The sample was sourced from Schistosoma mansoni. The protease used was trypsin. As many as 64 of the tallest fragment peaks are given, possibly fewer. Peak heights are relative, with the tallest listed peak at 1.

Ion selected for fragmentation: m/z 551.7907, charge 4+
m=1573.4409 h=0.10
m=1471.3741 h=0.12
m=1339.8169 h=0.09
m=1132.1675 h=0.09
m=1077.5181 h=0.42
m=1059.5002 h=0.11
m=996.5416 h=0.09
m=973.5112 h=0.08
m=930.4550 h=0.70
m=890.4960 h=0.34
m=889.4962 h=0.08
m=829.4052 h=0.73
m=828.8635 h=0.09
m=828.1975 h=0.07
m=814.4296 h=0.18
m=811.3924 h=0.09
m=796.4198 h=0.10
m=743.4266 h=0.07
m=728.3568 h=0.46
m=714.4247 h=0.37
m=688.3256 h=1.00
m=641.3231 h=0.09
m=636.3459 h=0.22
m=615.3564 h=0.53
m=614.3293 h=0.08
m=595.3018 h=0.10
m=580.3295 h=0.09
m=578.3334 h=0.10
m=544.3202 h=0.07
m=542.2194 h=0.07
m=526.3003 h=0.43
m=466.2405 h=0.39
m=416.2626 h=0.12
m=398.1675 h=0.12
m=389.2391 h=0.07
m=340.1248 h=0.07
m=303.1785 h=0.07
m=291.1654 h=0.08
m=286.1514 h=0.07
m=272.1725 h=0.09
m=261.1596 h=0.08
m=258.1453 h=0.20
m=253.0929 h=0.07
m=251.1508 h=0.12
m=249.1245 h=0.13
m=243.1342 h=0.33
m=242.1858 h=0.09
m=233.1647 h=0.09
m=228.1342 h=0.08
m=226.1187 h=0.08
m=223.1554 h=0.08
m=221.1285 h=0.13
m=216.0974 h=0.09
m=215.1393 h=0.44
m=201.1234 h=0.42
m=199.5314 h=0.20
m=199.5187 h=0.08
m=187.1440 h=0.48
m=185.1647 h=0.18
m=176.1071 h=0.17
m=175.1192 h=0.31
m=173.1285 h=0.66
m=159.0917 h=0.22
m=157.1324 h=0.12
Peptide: IEDKLNTLSLFTTSN[+0.9840]HIEK, secure, 99%
Modifications: deamidation on N15
Chemical formula: C97H158N24O34
Calculated mass: 2203.1372 Da
Error: -1.6 ppm
Bonds covered: 9 of 18
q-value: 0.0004
From protein: serine--tRNA ligase (G4VIZ9)
Order taken from the database: I1-E2, D3-T7, L8-L10, I17-K19
Fragment matches: 829.41 = y_7; 930.46 = y_8; 728.36 = y_6; 215.14 = a_2; 526.30 = y_4; 1077.52 = y_9; 243.13 = b_2; 258.15 = y_2-H2O; 814.43 = b_7; 176.11 = y_4+++; 1059.50 = y_9-H2O; 796.42 = b_7-H2O; 996.54 = b_9-H2O; 811.39 = y_7-H2O; 641.32 = y_5; 291.17 = b_5-H2O++; 340.12 = int. SN[+0.9840]H; 389.24 = y_3